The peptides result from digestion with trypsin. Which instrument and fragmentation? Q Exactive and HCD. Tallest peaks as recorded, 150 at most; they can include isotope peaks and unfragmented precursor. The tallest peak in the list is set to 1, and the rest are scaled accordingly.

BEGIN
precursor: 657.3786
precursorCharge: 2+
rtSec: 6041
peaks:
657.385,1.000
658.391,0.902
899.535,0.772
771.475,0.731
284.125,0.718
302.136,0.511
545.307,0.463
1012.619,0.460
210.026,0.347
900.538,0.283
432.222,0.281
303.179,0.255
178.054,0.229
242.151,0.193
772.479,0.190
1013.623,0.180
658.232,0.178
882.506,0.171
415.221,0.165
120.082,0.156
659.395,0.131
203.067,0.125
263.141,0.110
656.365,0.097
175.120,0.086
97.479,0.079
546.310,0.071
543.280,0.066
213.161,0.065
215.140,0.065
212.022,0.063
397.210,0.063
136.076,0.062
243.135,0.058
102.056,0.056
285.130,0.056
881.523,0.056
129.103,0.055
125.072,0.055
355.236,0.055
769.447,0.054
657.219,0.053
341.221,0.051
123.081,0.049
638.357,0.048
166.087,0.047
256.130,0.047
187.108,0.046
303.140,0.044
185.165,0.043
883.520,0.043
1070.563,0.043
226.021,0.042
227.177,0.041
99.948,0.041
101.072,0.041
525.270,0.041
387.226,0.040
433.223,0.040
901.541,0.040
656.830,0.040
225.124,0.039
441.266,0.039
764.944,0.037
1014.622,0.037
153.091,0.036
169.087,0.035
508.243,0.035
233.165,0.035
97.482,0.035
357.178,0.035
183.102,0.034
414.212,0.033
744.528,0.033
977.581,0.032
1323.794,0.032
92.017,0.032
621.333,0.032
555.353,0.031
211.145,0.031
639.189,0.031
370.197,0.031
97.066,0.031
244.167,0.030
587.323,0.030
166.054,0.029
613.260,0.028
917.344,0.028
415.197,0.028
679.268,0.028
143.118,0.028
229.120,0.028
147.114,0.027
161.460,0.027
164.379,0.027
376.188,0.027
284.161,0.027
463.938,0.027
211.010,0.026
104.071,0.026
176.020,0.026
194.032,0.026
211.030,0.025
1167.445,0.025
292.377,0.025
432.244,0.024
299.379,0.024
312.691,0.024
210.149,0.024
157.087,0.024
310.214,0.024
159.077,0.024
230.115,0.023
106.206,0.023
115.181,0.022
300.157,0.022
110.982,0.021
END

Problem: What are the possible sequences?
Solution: DSVLQLLLEGAR [0.99]

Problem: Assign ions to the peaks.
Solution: 101.072 -> immonium Q | 102.056 -> immonium E | 175.120 -> y1+ | 185.165 -> internal-VL-CO | 187.108 -> internal-SV | 203.067 -> b2+ | 213.161 -> internal-VL | 215.140 -> internal-LE-CO | 225.124 -> internal-LE-H2O | 227.177 -> internal-LL | 242.151 -> internal-LQ | 243.135 -> internal-LE | 284.125 -> b3-H2O+ | 285.130 -> b3-H2O+ 13C | 300.157 -> internal-LEG | 302.136 -> b3+ | 303.140 -> b3+ 13C | 303.179 -> y3+ | 341.221 -> internal-VLQ | 355.236 -> internal-LQL | 387.226 -> a4+ | 397.210 -> b4-H2O+ | 414.212 -> y4-H2O+ | 415.197 -> y4-NH3+ | 415.221 -> b4+ | 432.222 -> y4+ | 433.223 -> y4+ 13C | 441.266 -> y8-H2O++ | 525.270 -> b5-H2O+ | 543.280 -> b5+ | 545.307 -> y5+ | 546.310 -> y5+ 13C | 638.357 -> b6-H2O+ | 769.447 -> b7+ | 771.475 -> y7+ | 772.479 -> y7+ 13C | 881.523 -> y8-H2O+ | 882.506 -> y8-NH3+ | 899.535 -> y8+ | 900.538 -> y8+ 13C | 901.541 -> y8+ 13C2 | 1012.619 -> y9+ | 1013.623 -> y9+ 13C | 1014.622 -> y9+ 13C2

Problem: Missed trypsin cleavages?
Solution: None were missed.